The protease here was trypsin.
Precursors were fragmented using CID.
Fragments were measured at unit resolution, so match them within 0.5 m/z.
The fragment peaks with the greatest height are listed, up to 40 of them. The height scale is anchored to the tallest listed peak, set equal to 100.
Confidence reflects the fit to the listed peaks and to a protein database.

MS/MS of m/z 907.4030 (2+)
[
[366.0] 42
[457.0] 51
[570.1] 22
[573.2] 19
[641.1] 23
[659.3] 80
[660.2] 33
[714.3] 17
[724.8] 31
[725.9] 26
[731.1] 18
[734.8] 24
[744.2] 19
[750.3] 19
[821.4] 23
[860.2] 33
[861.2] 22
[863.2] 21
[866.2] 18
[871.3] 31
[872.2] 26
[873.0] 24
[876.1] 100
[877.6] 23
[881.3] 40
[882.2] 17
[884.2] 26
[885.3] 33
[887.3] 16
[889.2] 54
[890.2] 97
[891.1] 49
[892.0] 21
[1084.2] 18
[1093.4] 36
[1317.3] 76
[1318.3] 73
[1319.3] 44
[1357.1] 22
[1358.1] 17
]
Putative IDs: {"SYDMPC[Carbamidomethyl]TVESASLEPK": "good, 90%"}
Modified residues: carbamidomethylation on C6
Elemental formula: C76H120N18O29S2
Theoretical neutral mass: 1812.7910 Da
Precursor error: +0.2 ppm
Intensity explained: 30%
Bond coverage: 5 of 15
Neutral mass: 1812.791 Da
Stretches of unproven order: S1-D3, P5-V8, S10-A11, S12-K16
Explained peaks: y5 = 573.2; y7 = 731.1; y8 = 860.2; y12 = 1317.3; y12++ = 659.3; y13++ = 724.8; b3 = 366.0; y7-NH3 = 714.3; y8 iso1 = 861.2; y12 iso1 = 1318.3